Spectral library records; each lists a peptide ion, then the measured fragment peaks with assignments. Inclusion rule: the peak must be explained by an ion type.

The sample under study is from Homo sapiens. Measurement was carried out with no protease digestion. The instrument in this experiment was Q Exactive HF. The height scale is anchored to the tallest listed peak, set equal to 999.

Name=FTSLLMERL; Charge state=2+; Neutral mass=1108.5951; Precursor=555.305
86.097 [280] <L/I immonium>
120.081 [533] <F immonium>
132.102 [21] <y1+>
173.129 [119] <internal SL-CO>
201.124 [38] <internal SL>
221.129 [420] <a2+>
231.113 [89] <b2-H2O+>
249.124 [118] <b2+>
288.203 [34] <y2+>
318.146 [123] <b3-H2O+>
417.246 [33] <y3+>
548.287 [405] <y4+>
661.371 [487] <y5+>
774.456 [148] <y6+>
861.488 [999] <y7+>
962.540 [43] <y8+>
$$$$
How sure: 0.99

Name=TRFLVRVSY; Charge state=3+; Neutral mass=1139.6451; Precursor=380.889
86.097 [999] <L/I immonium>
120.081 [622] <F immonium>
136.076 [573] <Y immonium>
182.081 [266] <y1+>
241.130 [43] <b2-NH3+>
258.156 [237] <b2+>
312.177 [67] <y5++>
405.224 [283] <b3+>
490.312 [203] <a4+>
518.308 [298] <b4+>
524.282 [265] <y4+>
617.377 [50] <b5+>
623.352 [374] <y5+>
773.477 [766] <b6+>
931.583 [939] <a8+>
941.564 [250] <b8-H2O+>
959.578 [640] <b8+>
$$$$
How sure: 0.99

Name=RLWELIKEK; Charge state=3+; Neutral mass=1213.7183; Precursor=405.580
84.045 [156] <E-H2O immonium>
84.082 [276] <K-NH3 immonium>
86.097 [999] <L/I immonium>
102.056 [201] <E immonium>
129.103 [495] <y1-H2O+>
130.087 [42] <y1-NH3+>
159.092 [176] <W immonium>
258.145 [122] <y2-H2O+>
270.193 [56] <b2+>
276.155 [71] <y2+>
456.271 [156] <b3+>
517.335 [156] <y4+>
585.316 [631] <b4+>
698.400 [216] <b5+>
$$$$
How sure: 0.99

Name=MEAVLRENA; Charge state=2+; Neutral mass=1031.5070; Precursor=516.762
72.081 [109] <V immonium>
84.045 [62] <E-H2O immonium>
86.097 [183] <L/I immonium>
102.055 [23] <E immonium>
104.053 [397] <M immonium>
233.095 [453] <a2+>
261.091 [364] <b2+>
332.128 [253] <b3+>
472.218 [26] <y4-NH3+>
489.242 [58] <y4+>
602.327 [392] <y5+>
701.394 [307] <y6+>
755.400 [29] <y7-NH3+>
772.432 [999] <y7+>
901.473 [338] <y8+>
$$$$
How sure: 0.99

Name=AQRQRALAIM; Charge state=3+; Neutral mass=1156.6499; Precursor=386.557
84.045 [30] <Q-NH3 immonium>
86.097 [494] <L/I immonium>
101.071 [11] <Q immonium>
104.053 [198] <M immonium>
150.059 [418] <y1+>
320.687 [15] <b5++>
356.204 [15] <b3+>
404.232 [13] <b7-NH3++>
694.373 [17] <b6-NH3+>
796.492 [94] <a7+>
824.486 [150] <b7+>
867.528 [833] <a8+>
878.500 [17] <b8-NH3+>
895.523 [999] <b8+>
980.612 [872] <a9+>
1008.606 [175] <b9+>
$$$$
How sure: 0.98